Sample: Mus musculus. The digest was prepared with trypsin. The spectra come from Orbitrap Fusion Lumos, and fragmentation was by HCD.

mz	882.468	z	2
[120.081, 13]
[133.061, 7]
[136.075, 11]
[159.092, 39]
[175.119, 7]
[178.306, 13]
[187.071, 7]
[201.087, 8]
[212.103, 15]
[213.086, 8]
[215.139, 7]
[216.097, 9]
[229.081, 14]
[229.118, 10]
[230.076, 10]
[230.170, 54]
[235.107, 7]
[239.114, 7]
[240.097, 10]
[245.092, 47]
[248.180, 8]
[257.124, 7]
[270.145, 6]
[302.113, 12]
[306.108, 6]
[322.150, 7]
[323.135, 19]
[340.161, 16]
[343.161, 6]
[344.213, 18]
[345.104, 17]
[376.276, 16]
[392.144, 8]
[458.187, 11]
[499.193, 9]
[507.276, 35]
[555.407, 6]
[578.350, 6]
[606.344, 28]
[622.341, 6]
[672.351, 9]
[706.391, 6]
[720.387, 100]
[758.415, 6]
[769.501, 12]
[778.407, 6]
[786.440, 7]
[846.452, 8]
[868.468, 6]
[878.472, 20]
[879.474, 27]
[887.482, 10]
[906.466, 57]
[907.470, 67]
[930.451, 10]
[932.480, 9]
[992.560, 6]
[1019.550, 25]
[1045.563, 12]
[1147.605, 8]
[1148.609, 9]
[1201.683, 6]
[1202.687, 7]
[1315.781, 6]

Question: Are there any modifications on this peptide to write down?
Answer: Yes, a TMT 6/10/11-plex tag on the N-terminus.

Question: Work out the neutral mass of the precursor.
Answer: A neutral mass of 1762.921 Da follows from (m/z − 1.00728) × 2.

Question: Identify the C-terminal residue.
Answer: Residue: asparagine (N).

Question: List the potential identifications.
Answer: (tmt)-NYVNWIQQTIAAN, near certain

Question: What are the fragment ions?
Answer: 133.061 = y_1+; 136.075 = immonium Y; 159.092 = immonium W; 187.071 = y_2-NH3+; 230.170 = whole tag; 257.124 = y_3-H2O+; 344.213 = b_1+; 507.276 = b_2+; 578.350 = a_3+; 606.344 = b_3+; 720.387 = b_4+; 878.472 = a_5+; 906.466 = b_5+; 1019.550 = b_6+; 1147.605 = b_7+; 1148.609 = b_7+ 13C

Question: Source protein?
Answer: Trypsin (P00761, Sus scrofa), residues 219 to 231.

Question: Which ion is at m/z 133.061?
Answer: The signal at m/z 133.061 is annotated y_1+: the last residue (N), charge 1+.

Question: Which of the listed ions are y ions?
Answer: y1.

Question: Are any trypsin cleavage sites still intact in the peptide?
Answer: Missed cleavages: none.